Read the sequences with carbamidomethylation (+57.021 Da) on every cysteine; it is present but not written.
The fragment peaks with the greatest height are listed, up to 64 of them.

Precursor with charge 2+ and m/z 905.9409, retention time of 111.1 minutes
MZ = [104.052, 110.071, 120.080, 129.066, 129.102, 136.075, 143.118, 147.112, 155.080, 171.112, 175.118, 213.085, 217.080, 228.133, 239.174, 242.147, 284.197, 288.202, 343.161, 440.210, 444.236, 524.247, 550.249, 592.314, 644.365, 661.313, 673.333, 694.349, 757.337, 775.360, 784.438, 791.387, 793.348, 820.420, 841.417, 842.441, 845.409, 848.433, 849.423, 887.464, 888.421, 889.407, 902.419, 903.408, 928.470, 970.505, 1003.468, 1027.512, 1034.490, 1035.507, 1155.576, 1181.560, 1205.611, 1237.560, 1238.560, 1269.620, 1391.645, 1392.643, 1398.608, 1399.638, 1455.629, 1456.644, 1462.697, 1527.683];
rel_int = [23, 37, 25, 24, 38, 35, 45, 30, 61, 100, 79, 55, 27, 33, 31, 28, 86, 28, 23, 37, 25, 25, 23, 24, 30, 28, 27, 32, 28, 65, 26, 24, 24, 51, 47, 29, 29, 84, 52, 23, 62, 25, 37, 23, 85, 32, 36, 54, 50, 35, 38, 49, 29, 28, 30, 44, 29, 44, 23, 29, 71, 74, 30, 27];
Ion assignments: 147.11 [y1+] | 524.25 [y4+] | 694.35 [y6+] | 841.42 [y7+] | 928.47 [y8+] | 1027.51 [y9+] | 1155.58 [y10+] | 1269.62 [y11+] | 217.08 [b2+] | 129.10 [y1-H2O+] | 104.05 [imm(M)] | 120.08 [imm(F)]
Call: TDPDLNQVSFGIMM[Oxidation]VK
Confidence in the match: uncertain, 55%
Competing matches: TDPDLNQVSFGIM[Oxidation]MVK, uncertain, 45%
Looks chimeric with: AVLAGGCFWGM[Oxidation]QDLIR/2 at m/z 905.44, with 171.11 [b2+] | 175.12 [y1+] | 288.20 [y2+] | 644.37 [y5+] | 1034.49 [y8+] | 1181.56 [y9+] | 1398.61 [y11+] | 1455.63 [y12+]

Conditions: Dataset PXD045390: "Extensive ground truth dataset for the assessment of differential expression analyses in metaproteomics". Protein cleavage by trypsin. Which instrument and fragmentation? Orbitrap Exploris 480 and HCD.